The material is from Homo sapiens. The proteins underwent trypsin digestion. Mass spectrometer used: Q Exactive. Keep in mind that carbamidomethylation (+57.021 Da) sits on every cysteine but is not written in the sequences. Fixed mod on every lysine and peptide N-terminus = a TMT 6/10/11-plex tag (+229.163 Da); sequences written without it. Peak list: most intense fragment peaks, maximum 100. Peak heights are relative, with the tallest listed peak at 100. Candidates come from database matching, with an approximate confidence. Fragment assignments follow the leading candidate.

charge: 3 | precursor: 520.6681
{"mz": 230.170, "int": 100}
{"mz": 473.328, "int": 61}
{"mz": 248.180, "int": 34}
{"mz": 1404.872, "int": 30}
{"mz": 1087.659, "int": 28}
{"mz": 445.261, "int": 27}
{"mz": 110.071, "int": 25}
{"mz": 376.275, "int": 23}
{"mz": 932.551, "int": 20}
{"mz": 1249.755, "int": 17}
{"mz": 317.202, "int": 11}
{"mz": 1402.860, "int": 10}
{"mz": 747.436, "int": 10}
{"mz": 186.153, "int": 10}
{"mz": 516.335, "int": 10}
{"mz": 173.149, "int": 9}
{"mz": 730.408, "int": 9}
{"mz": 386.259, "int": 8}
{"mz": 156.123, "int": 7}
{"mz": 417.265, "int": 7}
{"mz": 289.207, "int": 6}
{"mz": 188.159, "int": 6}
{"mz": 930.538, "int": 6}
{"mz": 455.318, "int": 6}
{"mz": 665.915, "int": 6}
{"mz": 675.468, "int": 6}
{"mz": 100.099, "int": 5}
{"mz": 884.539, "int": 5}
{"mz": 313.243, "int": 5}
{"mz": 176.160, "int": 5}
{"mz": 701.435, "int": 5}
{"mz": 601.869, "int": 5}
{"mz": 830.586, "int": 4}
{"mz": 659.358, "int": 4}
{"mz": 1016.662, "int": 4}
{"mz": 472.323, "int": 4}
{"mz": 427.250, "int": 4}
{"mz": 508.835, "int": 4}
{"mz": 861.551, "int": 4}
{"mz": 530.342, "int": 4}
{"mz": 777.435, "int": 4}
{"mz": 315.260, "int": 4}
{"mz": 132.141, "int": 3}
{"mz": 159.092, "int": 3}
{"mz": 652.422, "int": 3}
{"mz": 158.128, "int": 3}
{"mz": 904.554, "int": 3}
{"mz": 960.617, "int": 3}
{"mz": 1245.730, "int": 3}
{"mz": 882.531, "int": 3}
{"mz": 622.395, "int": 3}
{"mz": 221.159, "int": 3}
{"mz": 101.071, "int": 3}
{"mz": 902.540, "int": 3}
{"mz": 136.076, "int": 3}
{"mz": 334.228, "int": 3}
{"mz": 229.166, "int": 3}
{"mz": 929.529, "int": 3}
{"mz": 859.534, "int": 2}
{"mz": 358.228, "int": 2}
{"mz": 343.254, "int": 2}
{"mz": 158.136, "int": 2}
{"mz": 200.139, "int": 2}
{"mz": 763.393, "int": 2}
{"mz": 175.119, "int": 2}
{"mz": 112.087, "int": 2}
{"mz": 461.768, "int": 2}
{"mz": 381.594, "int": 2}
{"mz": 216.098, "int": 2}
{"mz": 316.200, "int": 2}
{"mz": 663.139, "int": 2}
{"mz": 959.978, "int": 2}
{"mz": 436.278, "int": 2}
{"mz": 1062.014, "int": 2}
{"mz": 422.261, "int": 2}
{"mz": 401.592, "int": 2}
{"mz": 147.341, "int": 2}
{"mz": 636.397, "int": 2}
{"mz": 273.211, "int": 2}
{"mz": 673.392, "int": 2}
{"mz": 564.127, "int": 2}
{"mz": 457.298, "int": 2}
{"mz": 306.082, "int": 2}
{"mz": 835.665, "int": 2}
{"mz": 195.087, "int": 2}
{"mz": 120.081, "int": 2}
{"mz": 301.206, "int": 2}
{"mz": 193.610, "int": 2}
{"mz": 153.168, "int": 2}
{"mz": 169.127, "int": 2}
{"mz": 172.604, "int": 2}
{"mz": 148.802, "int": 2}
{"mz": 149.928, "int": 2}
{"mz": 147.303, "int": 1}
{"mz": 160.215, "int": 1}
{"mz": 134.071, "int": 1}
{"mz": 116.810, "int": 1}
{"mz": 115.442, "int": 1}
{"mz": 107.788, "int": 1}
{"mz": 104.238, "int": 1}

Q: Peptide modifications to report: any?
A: Modifications to report: none.

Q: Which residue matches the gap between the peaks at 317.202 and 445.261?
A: The spacing of 128.059 matches glutamine (Q), whose residue mass is 128.059.

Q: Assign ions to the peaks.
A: 376.28 y1+ +K; 473.33 y2+ +P; 830.59 y3+ +K; 1016.66 y4+ +W; 508.84 y4++; 622.40 y6++ +QV; 317.20 b1+ +S; 445.26 b2+ +Q; 730.41 b4+ +VW; 1087.66 b5+ +K; 455.32 y2-H2O+; 427.25 b2-H2O+; 289.21 a1+; 417.27 a2+; 516.34 a3+; 101.07 Imm-Q; 159.09 Imm-W; 230.17 intact tag

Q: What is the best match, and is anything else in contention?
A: SQVWKPK - 99%

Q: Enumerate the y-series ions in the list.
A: y1, y2, y3, y4 and y6.

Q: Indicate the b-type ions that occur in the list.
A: b1, b2, b4 and b5.

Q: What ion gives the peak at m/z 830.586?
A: At m/z 830.586 the ion is y3+, which denotes the last 3 residues (KPK), charge 1+.